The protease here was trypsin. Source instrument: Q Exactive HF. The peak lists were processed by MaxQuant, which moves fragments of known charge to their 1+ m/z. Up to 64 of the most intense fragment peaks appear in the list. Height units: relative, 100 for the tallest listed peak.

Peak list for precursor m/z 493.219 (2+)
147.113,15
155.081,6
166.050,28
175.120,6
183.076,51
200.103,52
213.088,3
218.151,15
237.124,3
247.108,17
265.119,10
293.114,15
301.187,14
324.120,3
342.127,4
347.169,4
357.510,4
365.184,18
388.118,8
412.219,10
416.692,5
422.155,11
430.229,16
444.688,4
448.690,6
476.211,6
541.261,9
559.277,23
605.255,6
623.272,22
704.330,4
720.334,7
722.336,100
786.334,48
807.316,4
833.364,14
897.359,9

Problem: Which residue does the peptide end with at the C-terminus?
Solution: It is lysine (K).

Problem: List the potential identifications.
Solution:
1) AQYEEM(+15.99)AK (confidence 99%)

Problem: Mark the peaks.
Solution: 147.113 is y1, 218.151 is y2, 365.184 is y3, 623.272 is y5, 786.334 is y6, 200.103 is b2, 301.187 is y3-CH4SO, 430.229 is y4-CH4SO, 605.255 is y5-H2O, 722.336 is y6-CH4SO, 897.359 is y7-NH3, 448.690 is y7-H2O++, 183.076 is b2-NH3, 265.119 is int YE-CO, 293.114 is int YE, 422.155 is int YEE

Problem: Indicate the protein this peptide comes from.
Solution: Keratin, type II cytoskeletal 7 (KRT7, P08729), residues 266 to 273.

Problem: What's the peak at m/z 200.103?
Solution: The ion observed at m/z 200.103 is b2. It represents the first 2 residues (AQ), charge 1+.

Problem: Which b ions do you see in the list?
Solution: b2.

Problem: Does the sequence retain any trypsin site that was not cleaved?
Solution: No, none.